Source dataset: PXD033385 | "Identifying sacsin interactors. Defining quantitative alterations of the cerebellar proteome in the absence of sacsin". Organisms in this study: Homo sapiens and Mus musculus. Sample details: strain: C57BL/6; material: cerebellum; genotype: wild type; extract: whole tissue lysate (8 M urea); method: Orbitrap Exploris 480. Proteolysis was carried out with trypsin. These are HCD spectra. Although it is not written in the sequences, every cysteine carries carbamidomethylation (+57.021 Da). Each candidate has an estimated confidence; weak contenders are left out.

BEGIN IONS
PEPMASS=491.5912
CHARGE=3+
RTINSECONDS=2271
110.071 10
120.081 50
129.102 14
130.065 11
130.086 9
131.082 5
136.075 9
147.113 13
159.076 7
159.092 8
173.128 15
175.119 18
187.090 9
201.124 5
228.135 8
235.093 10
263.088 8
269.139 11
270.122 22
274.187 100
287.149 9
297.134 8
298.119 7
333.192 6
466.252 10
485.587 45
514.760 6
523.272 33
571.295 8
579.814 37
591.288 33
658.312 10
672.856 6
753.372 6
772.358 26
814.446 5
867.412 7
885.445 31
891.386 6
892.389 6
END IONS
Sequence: QWLNSGRIEDVR (prob. 99%)
Mods: none
Elemental formula: C63H101N21O20
Mass error: -1.0 ppm
Explained intensity: 52%
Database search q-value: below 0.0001
Protein match: Protein phosphatase 1 regulatory subunit 12B (Ppp1r12b, Q8BG95)
Precursor neutral mass: 1471.752 Da
Residues the ladder does not order: S5-D10
Annotated peaks:
274.19 → y2+
485.59 → prec-H2O+++
579.81 → y10++
591.29 → b10-H2O++
523.27 → y9++
175.12 → y1+
466.25 → y8++
287.15 → a2+
297.13 → b2-H2O+
228.14 → LN internal
571.30 → y10-NH3++
159.09 → immonium W
298.12 → b2-NH3+
514.76 → y9-NH3++
672.86 → y11++